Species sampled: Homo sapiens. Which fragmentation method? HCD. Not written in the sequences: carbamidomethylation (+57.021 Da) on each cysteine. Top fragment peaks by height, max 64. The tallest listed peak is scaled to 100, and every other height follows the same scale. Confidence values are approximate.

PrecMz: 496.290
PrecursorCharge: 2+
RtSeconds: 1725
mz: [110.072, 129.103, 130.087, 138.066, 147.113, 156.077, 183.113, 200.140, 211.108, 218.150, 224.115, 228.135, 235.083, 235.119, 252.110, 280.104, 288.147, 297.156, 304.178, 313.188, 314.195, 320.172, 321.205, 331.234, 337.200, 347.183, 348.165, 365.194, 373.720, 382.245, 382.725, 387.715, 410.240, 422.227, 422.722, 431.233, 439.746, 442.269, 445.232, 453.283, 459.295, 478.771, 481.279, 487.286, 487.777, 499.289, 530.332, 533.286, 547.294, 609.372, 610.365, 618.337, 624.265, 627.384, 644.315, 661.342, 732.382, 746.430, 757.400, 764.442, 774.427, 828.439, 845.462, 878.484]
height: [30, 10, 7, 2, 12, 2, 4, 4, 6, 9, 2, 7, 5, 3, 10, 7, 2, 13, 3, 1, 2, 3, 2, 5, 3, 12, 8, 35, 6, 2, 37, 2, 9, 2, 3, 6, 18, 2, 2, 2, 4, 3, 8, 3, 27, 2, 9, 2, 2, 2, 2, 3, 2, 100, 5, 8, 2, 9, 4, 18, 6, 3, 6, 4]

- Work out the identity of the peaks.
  {"627.38": "y6", "382.73": "y7++", "365.19": "b3", "110.07": "Imm-H", "487.78": "p-NH3++", "764.44": "y7", "439.75": "y8++", "297.16": "int. PAQ", "147.11": "y1", "347.18": "b3-H2O", "252.11": "int. NH", "129.10": "y1-H2O", "530.33": "y5", "746.43": "a7", "218.15": "y2", "410.24": "int. PAQL", "661.34": "b6", "348.17": "b3-NH3", "481.28": "int. PAQLA", "228.14": "b2", "130.09": "y1-NH3", "211.11": "b2-NH3", "431.23": "y8-NH3++", "845.46": "b8", "774.43": "b7", "331.23": "y3", "644.32": "b6-NH3", "459.30": "y4", "200.14": "a2", "878.48": "y8", "757.40": "b7-NH3", "487.29": "p-H2O++", "235.12": "int. HP", "337.20": "a3", "828.44": "b8-NH3", "314.20": "y6++", "224.12": "int. NH-CO", "533.29": "b5", "387.72": "b7++", "442.27": "y4-NH3", "313.19": "int. AQL"}

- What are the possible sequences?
  * INHPAQLAK, probability 0.99

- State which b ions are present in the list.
  b2, b3, b5, b6, b7 and b8.

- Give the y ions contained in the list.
  y1, y2, y3, y4, y5, y6, y7 and y8.

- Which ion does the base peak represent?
  m/z 627.384 = y6; the last 6 residues (PAQLAK), charge 1+.